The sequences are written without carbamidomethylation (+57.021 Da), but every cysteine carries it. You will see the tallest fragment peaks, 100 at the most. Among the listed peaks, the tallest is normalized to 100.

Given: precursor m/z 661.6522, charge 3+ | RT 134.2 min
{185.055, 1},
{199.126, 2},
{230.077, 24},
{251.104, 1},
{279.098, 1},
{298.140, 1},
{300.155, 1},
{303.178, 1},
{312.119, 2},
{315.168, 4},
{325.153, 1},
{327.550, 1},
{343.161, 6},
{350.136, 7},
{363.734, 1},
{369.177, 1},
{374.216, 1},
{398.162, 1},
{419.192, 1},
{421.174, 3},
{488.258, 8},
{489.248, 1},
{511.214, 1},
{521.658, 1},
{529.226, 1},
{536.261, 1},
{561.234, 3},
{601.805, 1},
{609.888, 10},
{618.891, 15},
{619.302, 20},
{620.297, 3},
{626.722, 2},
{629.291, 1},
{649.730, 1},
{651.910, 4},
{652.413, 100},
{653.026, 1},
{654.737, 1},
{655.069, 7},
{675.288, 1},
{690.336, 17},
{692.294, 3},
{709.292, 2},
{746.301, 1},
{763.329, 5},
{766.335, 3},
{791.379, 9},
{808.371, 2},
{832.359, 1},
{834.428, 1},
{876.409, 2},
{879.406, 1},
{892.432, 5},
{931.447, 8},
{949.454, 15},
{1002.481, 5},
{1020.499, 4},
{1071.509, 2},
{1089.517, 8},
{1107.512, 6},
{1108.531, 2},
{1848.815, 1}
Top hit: NN(+0.98)IADYALSAGTTAMNAQR
Posterior probability: 60%
Alternative assignments: N(+0.98)NIADYALSAGTTAMNAQR, probability 40%
These differ only in where the modification sits.
Organism: Homo sapiens; Measured neutral mass: 1981.935 Da
Fragment ions for the leading candidate: b_2 230.077 | internal DY-28 251.104 | internal DY 279.098 | internal N(+0.98)IA 300.155 | y_2 303.178 | a_3 315.168 | b_3-18 325.153 | b_3 343.161 | internal ADY 350.136 | y_3 374.216 | internal ADYA 421.174 | y_4 488.258 | b_5-18 511.214 | b_5 529.226 | y_12-18^2 601.805 | y_5 619.302 | y_6 690.336 | b_6 692.294 | b_7-17 746.301 | b_7 763.329 | y_7 791.379 | b_8 876.409 | y_8 892.432 | y_9-18 931.447 | y_9 949.454 | y_10-18 1002.481 | y_10 1020.499 | y_11-18 1089.517 | y_11 1107.512

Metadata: The biological source of the sample is Homo sapiens. Sample details: run type: fraction series; material: cell lysate tryptic digest; method: 2D SCX-RP UHPLC-MS/MS, long gradients; fraction: SCX 5 mM salt step. Protein cleavage by trypsin. Fragmentation method: HCD.